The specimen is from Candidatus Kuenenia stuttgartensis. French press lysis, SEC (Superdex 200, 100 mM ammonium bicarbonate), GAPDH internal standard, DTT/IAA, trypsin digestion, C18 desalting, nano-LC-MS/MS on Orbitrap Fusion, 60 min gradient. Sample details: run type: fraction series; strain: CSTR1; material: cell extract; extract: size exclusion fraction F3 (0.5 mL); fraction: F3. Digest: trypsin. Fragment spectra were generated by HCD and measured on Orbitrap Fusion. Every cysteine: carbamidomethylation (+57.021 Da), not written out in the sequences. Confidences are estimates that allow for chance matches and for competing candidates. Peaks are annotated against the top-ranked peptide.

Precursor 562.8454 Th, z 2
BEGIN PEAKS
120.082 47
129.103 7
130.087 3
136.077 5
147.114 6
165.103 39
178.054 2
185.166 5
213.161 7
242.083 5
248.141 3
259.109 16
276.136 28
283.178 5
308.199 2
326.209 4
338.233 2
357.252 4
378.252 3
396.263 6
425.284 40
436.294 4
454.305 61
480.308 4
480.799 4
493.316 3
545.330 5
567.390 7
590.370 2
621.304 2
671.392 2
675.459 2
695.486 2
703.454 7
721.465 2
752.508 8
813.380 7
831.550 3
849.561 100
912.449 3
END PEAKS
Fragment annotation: 147.114 (y1) | 357.252 (y3) | 454.305 (y4) | 567.390 (y5) | 695.486 (y6) | 752.508 (y7) | 849.561 (y8) | 425.284 (y8^2) | 276.136 (b2) | 671.392 (b6) | 129.103 (y1-18) | 130.087 (y1-17) | 436.294 (y4-18) | 480.799 (y9-17^2) | 259.109 (b2-17) | 248.141 (a2) | 283.178 (int. PGK) | 308.199 (int. LPP) | 396.263 (int. PGKL) | 493.316 (int. PGKLP) | 590.370 (int. PGKLPP) | 120.082 (imm(F))
Putative peptide: FQPGKLPPIK
Conf.: 0.99
Formula: C55H89N13O12 | Calculated monoisotopic mass: 1123.6754 Da | Mass error: +0.8 ppm | Explained intensity: 77% | Bonds covered: 7 of 9 | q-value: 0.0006 | Protein: ATP synthase subunit beta (atpD, Q1Q3H0) | Measured neutral mass: 1123.676 Da | Residues the ladder does not order: F1-Q2, P8-I9